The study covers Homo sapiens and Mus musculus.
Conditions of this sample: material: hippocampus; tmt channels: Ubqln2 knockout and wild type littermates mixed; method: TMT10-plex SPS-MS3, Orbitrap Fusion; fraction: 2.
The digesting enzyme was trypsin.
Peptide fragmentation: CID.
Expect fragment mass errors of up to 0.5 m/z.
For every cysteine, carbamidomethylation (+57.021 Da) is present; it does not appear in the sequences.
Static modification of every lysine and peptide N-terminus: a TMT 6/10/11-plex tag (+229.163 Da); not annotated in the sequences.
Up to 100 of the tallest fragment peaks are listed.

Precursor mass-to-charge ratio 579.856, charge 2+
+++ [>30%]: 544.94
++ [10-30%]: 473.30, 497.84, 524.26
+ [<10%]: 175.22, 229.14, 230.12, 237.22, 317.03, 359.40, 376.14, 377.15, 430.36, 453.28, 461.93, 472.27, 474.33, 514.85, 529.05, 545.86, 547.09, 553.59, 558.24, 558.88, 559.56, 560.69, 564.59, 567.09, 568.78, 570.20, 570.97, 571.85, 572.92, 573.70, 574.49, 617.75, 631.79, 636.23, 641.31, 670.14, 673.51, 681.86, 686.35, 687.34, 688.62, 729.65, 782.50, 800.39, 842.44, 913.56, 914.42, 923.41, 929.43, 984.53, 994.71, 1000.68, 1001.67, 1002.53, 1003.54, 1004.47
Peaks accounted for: 472.27 y4, 558.24 b3, 570.97 prec-18(2+), 687.34 b4, 800.39 b5, 842.44 y7, 913.56 b6, 914.42 b6 M+1, 984.53 b7
Proposed peptide: SLQELLAR, probability 0.98
Elemental formula: C48[13C]4H92N13[15N]O15 | Share of listed intensity explained: 17% | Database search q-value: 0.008